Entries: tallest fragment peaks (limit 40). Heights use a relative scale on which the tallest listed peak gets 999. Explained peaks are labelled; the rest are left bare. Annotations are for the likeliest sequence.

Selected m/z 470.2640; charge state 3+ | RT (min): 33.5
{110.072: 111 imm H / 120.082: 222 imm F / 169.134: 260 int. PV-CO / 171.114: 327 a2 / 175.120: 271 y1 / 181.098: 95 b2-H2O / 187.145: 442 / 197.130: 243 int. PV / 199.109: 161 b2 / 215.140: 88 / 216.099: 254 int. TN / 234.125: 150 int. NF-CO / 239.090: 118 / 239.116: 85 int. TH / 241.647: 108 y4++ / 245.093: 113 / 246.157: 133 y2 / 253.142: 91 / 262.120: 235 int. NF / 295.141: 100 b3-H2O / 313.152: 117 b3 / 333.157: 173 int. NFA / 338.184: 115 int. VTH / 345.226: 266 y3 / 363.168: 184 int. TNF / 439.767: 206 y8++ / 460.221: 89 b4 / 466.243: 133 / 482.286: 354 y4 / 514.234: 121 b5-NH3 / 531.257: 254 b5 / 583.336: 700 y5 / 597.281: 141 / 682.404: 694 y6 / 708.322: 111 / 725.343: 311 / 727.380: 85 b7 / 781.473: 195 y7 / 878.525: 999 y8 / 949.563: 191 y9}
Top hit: PTNFAPVVTHVAR
Reliability: firm
Mods: none | Elemental formula: C64H101N19O17 | Theoretical neutral mass: 1407.7623 Da | Share of listed intensity explained: 83% | Backbone bonds with an ion: 11 of 12 | Protein match: Copine-5 (CPNE5, Q9HCH3) | Organism: Homo sapiens | Measured neutral mass: 1407.770 Da | Order not fixed by the main ion series: P1-T2

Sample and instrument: The sample analysed here came from Homo sapiens. Fragmentation technique: HCD.